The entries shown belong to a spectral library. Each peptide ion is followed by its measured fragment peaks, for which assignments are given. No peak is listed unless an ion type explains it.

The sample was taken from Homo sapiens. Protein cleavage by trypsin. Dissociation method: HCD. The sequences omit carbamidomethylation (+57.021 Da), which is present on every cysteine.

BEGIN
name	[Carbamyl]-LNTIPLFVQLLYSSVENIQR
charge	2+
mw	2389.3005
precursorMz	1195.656
- peak 129.102 I=0.159 [a1]
- peak 136.075 I=0.332 [imm Y]
- peak 175.118 I=0.241 [y1]
- peak 183.149 I=0.110 [IP-CO internal]
- peak 211.143 I=0.214 [IP internal]
- peak 228.133 I=0.088 [VQ internal]
- peak 271.139 I=0.266 [b2]
- peak 354.175 I=1.000 [b3-H2O]
- peak 358.212 I=0.152 [PLF internal]
- peak 364.184 I=0.445 [LYS internal]
- peak 372.186 I=0.273 [b3]
- peak 457.280 I=0.169 [a4]
- peak 467.257 I=0.314 [b4-H2O]
- peak 485.272 I=0.112 [b4]
- peak 530.305 I=0.119 [y4]
- peak 585.339 I=0.120 [PLFVQ internal]
- peak 698.425 I=0.093 [PLFVQL internal]
- peak 932.480 I=0.113 [y8]
- peak 1095.547 I=0.182 [y9]
- peak 1208.628 I=0.237 [y10]
- peak 1321.720 I=0.119 [y11]
- peak 1449.784 I=0.141 [y12]
- peak 1548.846 I=0.096 [y13]
- peak 1906.036 I=0.929 [y16]
END
Match confidence: 99%

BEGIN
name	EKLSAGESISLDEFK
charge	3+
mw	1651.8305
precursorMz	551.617
- peak 102.056 I=0.237 [a1]
- peak 120.081 I=0.392 [imm F]
- peak 129.102 I=1.000 [y1-H2O]
- peak 130.087 I=0.205 [y1-NH3]
- peak 147.113 I=0.258 [y1]
- peak 240.134 I=0.209 [b2-H2O]
- peak 258.144 I=0.122 [b2]
- peak 294.181 I=0.312 [y2]
- peak 316.150 I=0.131 [SLD internal]
- peak 353.219 I=0.043 [b3-H2O]
- peak 358.161 I=0.031 [LDE internal]
- peak 405.212 I=0.155 [y3-H2O]
- peak 423.224 I=0.072 [y3]
- peak 445.193 I=0.090 [SLDE internal]
- peak 538.249 I=0.240 [y4]
- peak 651.332 I=0.104 [y5]
- peak 738.365 I=0.535 [y6]
- peak 784.379 I=0.100 [b8-H2O]
- peak 802.396 I=0.083 [b8]
- peak 851.456 I=0.044 [y7]
- peak 938.475 I=0.037 [y8]
END
Match confidence: 99%

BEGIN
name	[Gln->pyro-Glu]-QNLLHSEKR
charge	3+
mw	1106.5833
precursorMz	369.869
- peak 102.056 I=0.052 [imm E]
- peak 110.072 I=0.480 [imm H]
- peak 112.087 I=0.042 [imm R-NH3]
- peak 158.092 I=0.031 [y1-NH3]
- peak 175.119 I=0.306 [y1]
- peak 198.087 I=0.039 [a2]
- peak 209.056 I=0.063 [b2-NH3]
- peak 223.156 I=0.050 [LH-CO internal]
- peak 225.098 I=0.049 [HS internal]
- peak 226.082 I=0.138 [b2]
- peak 251.150 I=0.172 [LH internal]
- peak 260.148 I=0.173 [y4++]
- peak 294.843 I=0.033 [y7+++]
- peak 303.214 I=0.231 [y2]
- peak 311.171 I=0.079 [a3]
- peak 319.672 I=0.282 [y5-H2O++]
- peak 328.677 I=1.000 [y5++]
- peak 339.165 I=0.061 [b3]
- peak 364.193 I=0.371 [parent-NH3+++]
- peak 376.214 I=0.090 [y6-H2O++]
- peak 385.219 I=0.507 [y6++]
- peak 432.256 I=0.054 [y3]
- peak 441.761 I=0.161 [y7++]
- peak 490.270 I=0.050 [y8-NH3++]
- peak 519.289 I=0.413 [y4]
- peak 656.347 I=0.131 [y5]
END
Match confidence: 99%